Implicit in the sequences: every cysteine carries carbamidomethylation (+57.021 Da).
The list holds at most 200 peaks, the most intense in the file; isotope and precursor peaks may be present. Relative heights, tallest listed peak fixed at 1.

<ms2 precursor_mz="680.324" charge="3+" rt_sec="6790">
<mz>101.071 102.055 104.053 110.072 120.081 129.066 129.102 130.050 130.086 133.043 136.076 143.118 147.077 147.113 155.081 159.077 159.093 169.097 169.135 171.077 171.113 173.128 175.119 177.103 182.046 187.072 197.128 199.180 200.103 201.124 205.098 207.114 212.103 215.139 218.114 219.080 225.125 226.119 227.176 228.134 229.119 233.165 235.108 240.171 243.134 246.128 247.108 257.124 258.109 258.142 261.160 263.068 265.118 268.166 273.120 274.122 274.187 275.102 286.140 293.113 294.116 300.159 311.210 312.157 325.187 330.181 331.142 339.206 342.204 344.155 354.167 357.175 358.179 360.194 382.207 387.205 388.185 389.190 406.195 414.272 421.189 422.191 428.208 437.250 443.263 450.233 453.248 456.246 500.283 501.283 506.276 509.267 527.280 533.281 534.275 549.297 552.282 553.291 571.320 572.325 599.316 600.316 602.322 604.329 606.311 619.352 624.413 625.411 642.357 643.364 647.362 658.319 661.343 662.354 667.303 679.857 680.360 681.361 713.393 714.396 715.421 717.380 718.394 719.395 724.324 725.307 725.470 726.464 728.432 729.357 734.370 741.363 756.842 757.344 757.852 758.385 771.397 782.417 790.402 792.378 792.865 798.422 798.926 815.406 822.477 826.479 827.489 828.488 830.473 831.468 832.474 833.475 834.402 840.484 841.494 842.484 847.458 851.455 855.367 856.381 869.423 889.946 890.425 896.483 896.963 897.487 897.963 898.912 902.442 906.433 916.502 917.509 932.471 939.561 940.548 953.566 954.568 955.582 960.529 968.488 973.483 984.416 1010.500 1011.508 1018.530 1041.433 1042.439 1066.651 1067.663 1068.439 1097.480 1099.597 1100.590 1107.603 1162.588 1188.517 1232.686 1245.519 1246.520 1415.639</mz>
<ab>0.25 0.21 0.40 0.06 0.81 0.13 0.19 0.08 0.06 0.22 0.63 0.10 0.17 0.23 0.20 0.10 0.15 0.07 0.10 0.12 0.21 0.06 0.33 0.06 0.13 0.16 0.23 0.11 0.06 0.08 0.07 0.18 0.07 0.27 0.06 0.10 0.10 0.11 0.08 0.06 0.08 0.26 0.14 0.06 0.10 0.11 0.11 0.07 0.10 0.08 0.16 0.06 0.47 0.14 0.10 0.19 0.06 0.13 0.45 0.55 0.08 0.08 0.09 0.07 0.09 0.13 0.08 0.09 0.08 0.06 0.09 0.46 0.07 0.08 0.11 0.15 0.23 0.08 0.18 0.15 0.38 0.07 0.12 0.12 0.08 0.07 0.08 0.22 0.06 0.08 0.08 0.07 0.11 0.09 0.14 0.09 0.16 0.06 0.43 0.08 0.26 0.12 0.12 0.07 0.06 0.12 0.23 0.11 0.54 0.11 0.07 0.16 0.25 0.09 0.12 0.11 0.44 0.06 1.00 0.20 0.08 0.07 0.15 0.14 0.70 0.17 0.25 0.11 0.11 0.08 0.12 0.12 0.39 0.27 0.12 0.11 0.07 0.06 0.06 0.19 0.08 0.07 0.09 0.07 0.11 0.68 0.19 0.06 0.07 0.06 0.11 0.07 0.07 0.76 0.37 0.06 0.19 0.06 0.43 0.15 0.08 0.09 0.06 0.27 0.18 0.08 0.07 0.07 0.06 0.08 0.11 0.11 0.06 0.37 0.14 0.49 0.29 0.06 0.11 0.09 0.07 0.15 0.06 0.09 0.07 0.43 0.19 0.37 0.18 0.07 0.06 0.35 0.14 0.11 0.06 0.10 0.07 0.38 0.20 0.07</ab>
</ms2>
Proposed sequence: ADVAVAPGIGFGEMGDDYVR, near certain
Modified residues: none
Formula: C89H135N23O30S
Calculated mass: 2037.9466 Da
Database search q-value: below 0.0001
Marked peaks: 102.055 imm. E, 104.053 imm. M, 120.081 imm. F, 136.076 imm. Y, 159.077 a_2, 175.119 y_1, 187.072 b_2, 226.119 int. APG, 228.134 int. GIG, 258.142 a_3, 268.166 int. VAP, 274.187 y_2, 286.140 b_3, 325.187 int. VAPG, 357.175 b_4, 358.179 b_4 iso1, 437.250 y_3, 456.246 b_5, 509.267 b_6-H2O, 527.280 b_6, 534.275 y_4-H2O, 552.282 y_4, 553.291 y_4 iso1, 667.303 y_5, 724.324 y_6, 756.842 y_14²⁺, 757.344 y_14²⁺ iso1, 757.852 y_14²⁺ iso2, 851.455 b_10, 855.367 y_7, 984.416 y_8, 1041.433 y_9, 1042.439 y_9 iso1, 1245.519 y_11, 1246.520 y_11 iso1, 1415.639 y_13
Further peaks fit a co-eluting peptide: FLCLLAAPEGIR (2+, m/z 680.38): 261.160 b_2, 421.189 b_3, 571.320 y_5, 642.357 y_6, 647.362 b_5, 713.393 y_7, 718.394 b_6, 826.479 y_8, 939.561 y_9, 1099.597 y_10

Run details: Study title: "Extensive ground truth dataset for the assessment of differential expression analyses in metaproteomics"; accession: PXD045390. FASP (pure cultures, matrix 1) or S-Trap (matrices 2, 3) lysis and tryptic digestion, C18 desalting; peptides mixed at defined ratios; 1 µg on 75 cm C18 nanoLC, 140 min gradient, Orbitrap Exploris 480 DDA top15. The protease here was trypsin. Run on Orbitrap Exploris 480, fragmented with HCD.